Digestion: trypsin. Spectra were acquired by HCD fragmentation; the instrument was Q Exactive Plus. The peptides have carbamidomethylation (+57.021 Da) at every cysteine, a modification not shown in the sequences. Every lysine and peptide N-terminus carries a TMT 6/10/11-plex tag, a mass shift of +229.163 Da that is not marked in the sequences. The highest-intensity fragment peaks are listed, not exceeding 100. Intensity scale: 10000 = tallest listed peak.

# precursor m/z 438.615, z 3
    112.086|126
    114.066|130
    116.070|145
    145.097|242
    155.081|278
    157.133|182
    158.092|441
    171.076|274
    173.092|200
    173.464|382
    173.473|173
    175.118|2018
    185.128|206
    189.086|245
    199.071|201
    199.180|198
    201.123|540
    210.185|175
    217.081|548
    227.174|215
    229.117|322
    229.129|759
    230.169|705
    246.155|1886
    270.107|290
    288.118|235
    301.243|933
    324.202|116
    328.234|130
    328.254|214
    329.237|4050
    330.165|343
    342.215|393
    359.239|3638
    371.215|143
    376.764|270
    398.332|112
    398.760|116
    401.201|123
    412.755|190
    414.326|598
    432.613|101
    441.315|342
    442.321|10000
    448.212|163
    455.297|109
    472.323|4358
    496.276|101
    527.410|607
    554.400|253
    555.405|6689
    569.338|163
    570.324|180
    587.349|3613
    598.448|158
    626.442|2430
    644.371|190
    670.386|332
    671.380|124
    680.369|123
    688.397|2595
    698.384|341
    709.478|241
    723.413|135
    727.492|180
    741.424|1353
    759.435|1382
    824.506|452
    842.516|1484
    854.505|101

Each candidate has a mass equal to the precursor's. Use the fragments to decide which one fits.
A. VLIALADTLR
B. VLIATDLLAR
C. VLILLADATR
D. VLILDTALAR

Answer B: VLIATDLLAR. Matched fragment ions of the b and y series: 7 for A, 13 for B, 5 for C and 7 for D.

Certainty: 99%
Assignments: immonium R-17 = 112.086; internal AT-28 = 145.097; internal AT-18 = 155.081; internal IA-28 = 157.133; y1-17 = 158.092; internal AT = 173.092; y1 = 175.118; internal IA = 185.128; internal TD-28 = 189.086; internal TD-18 = 199.071; internal LI-28 = 199.180; internal DL-28 = 201.123; internal TD = 217.081; internal LI = 227.174; internal DL = 229.117; y2-17 = 229.129; whole tag = 230.169; y2 = 246.155; internal ATD-18 = 270.107; internal ATD = 288.118; a1 = 301.243; b1 = 329.237; internal TDL = 330.165; y3-17 = 342.215; y3 = 359.239; y7-18^2+ = 371.215; internal IATD = 401.201; a2 = 414.326; parent-18^3+ = 432.613; b2 = 442.321; y4-17 = 455.297; y4 = 472.323; a3 = 527.410; b3 = 555.405; y5-18 = 569.338; y5-17 = 570.324; y5 = 587.349; a4 = 598.448; b4 = 626.442; y6-18 = 670.386; y6 = 688.397; b5-18 = 709.478; b5 = 727.492; y7-18 = 741.424; y7 = 759.435; b6-18 = 824.506; b6 = 842.516; y8-18 = 854.505